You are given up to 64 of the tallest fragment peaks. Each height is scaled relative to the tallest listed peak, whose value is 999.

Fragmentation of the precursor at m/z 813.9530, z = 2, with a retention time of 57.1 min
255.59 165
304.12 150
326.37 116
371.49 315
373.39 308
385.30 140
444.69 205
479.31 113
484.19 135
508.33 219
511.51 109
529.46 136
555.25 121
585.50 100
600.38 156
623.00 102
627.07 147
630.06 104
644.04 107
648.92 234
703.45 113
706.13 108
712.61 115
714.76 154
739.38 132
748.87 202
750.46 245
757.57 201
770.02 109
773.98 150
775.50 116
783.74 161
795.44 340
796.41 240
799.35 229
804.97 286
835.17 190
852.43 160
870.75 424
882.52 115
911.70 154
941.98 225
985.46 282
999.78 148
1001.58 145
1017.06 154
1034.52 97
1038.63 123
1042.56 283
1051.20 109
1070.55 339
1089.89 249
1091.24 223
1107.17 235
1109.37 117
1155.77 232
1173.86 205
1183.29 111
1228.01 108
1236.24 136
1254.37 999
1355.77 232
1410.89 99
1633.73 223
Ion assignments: 373.39 [y_3], 870.75 [y_8], 1042.56 [y_10], 1155.77 [y_11], 585.50 [b_5], 1070.55 [b_10], 1355.77 [b_13], 1410.89 [y_13-H2O], 757.57 [y_7 or b_7], 804.97 [p-H2O^2]
First choice: TPC[+57.0215]LLTAIAELATPR (very strong)
Chemical formula: C71H123N19O22S | Monoisotopic mass: 1625.8811 Da | Error: +6.4 ppm | Intensity explained: 21% | From protein: Electron transfer flavoprotein small subunit (acrB_2, A0A136WBL4) | Taxon: Anaerotignum neopropionicum | Measured neutral mass: 1625.891 Da | Stretches of unproven order: T1-L4, T6-A7, I8-E10, L11-A12, P14-R15

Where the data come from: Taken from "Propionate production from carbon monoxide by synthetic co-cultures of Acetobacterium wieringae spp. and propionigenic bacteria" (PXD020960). Species in the dataset: Acetobacterium wieringae and Anaerotignum neopropionicum DSM 3847. The sample: strain: Acetobacterium wieringae strain JM + Anaerotignum neopropionicum DSM 3847; material: cell pellet; treatment: carbon monoxide with 20 mM acetate; medium: basal medium with 1 mM formate, 0.1 g/L yeast extract, 20 mM acetate, CO/N2/CO2 (50:30:20) headspace; time: day 15; extract: SDS lysate, in-gel trypsin digest; fraction: gel slice 2. Peptides were produced with trypsin as the protease. Measured on LTQ Orbitrap (CID). MS2 resolution: low (0.5 m/z tolerance).